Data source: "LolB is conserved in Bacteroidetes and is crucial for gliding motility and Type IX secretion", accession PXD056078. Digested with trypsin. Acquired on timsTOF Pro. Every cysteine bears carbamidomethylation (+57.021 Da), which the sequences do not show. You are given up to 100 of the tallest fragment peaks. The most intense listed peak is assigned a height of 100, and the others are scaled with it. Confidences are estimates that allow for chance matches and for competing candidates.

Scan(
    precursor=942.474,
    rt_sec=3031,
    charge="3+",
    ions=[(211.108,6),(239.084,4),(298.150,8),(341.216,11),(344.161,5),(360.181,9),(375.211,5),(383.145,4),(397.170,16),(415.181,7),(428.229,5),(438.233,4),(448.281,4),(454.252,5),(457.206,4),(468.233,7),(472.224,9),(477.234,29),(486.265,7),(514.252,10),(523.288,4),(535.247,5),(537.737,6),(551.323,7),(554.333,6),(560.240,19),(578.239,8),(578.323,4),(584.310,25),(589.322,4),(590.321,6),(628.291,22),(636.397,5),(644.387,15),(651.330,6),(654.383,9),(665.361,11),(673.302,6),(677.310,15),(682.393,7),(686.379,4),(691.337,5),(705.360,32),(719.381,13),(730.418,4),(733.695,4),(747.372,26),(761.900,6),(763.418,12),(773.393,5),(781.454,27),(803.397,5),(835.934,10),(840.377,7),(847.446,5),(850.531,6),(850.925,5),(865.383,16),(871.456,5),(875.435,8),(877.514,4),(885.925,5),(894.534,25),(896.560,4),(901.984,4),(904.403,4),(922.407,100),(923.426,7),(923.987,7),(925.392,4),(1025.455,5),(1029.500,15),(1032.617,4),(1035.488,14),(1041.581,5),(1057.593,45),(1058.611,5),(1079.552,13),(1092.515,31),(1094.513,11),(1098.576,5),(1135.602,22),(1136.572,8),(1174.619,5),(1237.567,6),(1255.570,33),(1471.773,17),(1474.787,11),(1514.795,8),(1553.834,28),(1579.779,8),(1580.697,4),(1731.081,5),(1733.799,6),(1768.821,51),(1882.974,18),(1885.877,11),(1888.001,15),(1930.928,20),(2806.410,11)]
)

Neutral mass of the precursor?
Take the m/z, subtract 1.00728, multiply what remains by 3, and you get 2824.400 Da.

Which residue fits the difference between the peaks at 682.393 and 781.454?
They sit 99.061 apart, and that matches valine (V) (residue mass 99.068).

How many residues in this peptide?
Residues: 26.

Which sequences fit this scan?
VLQNGGLVIYPTDTVYGLGCDITNSR - confident

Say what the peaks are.
477.234,y4
590.321,y5
705.360,y6
865.383,y7
922.407,y8
1035.488,y9
1092.515,y10
1255.570,y11
628.291,y11 2+
1768.821,y16
341.216,b3
682.393,b7
781.454,b8
894.534,b9
1057.593,b10
1471.773,b14
904.403,y8-H2O
1237.567,y11-H2O
438.233,b4-NH3
665.361,b7-NH3
877.514,b9-NH3
1553.834,b15-NH3
415.181,PTDT internal
514.252,PTDTV internal
677.310,PTDTVY internal

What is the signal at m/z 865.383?
The ion y7 accounts for m/z 865.383: the last 7 residues (CDITNSR), charge 1+.

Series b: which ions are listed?
b3, b7, b8, b9, b10 and b14.